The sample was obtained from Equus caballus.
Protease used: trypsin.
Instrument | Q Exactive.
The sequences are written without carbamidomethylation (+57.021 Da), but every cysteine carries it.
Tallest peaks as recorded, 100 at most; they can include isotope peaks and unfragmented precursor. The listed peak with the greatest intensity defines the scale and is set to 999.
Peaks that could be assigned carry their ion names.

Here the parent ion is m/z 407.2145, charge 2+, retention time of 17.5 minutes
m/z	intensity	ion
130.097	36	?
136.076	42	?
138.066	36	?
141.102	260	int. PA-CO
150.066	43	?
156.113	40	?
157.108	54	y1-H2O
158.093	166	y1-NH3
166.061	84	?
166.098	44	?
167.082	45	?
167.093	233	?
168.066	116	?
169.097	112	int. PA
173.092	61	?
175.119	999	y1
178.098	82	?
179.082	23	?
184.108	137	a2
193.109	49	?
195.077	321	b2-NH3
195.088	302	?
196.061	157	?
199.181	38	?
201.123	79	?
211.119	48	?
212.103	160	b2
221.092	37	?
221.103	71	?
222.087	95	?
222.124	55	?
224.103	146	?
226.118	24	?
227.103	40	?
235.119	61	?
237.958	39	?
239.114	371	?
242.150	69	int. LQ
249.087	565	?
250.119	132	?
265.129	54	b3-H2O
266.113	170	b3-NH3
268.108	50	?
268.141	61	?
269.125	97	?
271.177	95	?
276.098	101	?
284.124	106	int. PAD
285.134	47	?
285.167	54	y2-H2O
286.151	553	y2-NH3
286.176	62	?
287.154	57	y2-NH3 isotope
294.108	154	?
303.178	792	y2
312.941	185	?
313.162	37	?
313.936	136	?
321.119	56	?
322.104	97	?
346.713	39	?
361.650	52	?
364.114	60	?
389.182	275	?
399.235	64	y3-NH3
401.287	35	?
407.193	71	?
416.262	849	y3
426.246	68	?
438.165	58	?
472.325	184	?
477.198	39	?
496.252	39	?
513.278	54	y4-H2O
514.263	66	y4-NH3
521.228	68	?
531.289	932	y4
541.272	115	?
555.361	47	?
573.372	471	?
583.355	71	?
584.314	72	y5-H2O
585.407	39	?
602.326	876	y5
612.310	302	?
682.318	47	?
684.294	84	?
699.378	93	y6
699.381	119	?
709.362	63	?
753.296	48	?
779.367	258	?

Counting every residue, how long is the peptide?
The peptide is 7 residues long.

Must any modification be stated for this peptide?
No, none to report.

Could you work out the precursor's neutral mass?
The calculation (m/z − 1.00728) × 2 returns 812.414 Da.

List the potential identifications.
NPADLQR - very strong, 99%

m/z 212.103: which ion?
That's b2 at m/z 212.103, in other words the first 2 residues (NP), charge 1+.